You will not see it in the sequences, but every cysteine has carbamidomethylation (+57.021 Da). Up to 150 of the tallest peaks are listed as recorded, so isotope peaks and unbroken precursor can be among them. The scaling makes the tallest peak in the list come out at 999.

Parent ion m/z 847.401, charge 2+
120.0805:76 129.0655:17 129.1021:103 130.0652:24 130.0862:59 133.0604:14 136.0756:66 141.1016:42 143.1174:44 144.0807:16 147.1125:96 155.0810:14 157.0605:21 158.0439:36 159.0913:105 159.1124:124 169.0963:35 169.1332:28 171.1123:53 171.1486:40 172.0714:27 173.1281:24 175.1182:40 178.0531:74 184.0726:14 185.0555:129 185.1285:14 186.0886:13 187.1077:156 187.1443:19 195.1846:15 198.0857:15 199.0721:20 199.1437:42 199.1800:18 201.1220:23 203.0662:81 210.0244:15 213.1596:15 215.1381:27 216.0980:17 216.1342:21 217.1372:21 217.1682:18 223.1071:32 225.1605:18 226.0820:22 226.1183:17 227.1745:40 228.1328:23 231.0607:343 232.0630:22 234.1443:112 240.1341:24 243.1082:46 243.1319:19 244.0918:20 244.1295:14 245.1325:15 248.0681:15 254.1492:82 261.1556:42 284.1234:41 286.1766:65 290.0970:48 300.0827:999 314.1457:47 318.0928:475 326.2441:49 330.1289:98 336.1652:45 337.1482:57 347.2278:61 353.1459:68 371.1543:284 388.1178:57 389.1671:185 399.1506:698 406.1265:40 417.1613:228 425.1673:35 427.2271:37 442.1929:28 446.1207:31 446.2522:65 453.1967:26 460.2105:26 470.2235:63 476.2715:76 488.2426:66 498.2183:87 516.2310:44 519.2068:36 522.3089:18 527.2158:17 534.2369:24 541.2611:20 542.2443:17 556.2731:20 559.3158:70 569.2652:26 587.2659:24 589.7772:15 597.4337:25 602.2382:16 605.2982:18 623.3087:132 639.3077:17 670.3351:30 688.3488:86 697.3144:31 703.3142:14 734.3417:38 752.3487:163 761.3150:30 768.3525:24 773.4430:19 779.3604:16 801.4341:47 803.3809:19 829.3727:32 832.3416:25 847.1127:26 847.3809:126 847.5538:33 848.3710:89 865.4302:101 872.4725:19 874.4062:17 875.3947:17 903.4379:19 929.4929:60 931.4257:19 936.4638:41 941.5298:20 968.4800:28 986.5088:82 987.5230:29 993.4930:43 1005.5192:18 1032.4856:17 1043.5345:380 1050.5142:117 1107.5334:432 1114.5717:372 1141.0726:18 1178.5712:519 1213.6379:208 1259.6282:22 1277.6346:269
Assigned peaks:
y1 +K: 147.1125
y2 +S: 234.1443
y3 +L: 347.2278
y4 +E: 476.2715
y5 +M(+15.99): 623.3087
y6 +E: 752.3487
y7 +I: 865.4302
y8 +A: 936.4638
y9 +G: 993.4930
y10 +G: 1050.5142
y11 +G: 1107.5334
y12 +A: 1178.5712
y13 +V: 1277.6346
b2 +N(+0.98)D: 231.0607
b3 +S: 318.0928
b4 +V: 417.1613
b5 +V: 516.2310
b6 +A: 587.2659
b10: 829.3727
y1-H2O: 129.1021
y1-NH3: 130.0862
y2-H2O: 216.1342
y5-H2O: 605.2982
y6-CH4SO: 688.3488
y6-H2O: 734.3417
y7-CH4SO: 801.4341
y8-CH4SO: 872.4725
y9-CH4SO: 929.4929
y9-H2O++: 488.2426
y10-CH4SO: 986.5088
y11-CH4SO: 1043.5345
y12-CH4SO: 1114.5717
y13-CH4SO: 1213.6379
y13-H2O: 1259.6282
b3-H2O: 300.0827
b4-H2O: 399.1506
b5-H2O: 498.2183
a2: 203.0662
a3: 290.0970
a4: 389.1671
internal AG: 129.0655
internal VA-CO: 143.1174
internal SV-CO: 159.1124
internal SV-H2O: 169.0963
internal VA: 171.1123
internal VV-CO: 171.1486
internal GGG: 172.0714
internal LS-CO: 173.1281
internal AI: 185.1285
internal AGG: 186.0886
internal SV: 187.1077
internal VV: 199.1437
internal LS: 201.1220
internal IE-CO: 215.1381
internal VAG: 228.1328
internal AGGG: 243.1082
internal IE: 243.1319
internal SVV: 286.1766
internal EM(+15.99)E-H2O: 388.1178
internal EM(+15.99)E: 406.1265
b2 isotope: 232.0630
Ranked matches:
- N(+0.98)DSVVAGGGAIEM(+15.99)ELSK (99%)
Modified residues: deamidation on N1 and oxidation on M13 | Explained intensity: 71% | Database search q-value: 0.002 | From protein: T-complex protein 1 subunit eta (Cct7, P80313)

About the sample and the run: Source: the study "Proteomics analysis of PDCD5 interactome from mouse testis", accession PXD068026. The sample is from Mus musculus. Sample details: material: testis; genotype: wild type; extract: PDCD5 immunoprecipitate. For digestion, trypsin was used. The measurements were made on Q Exactive Plus. Fragment m/z values are singly charged equivalents where a charge could be assigned, and as recorded otherwise.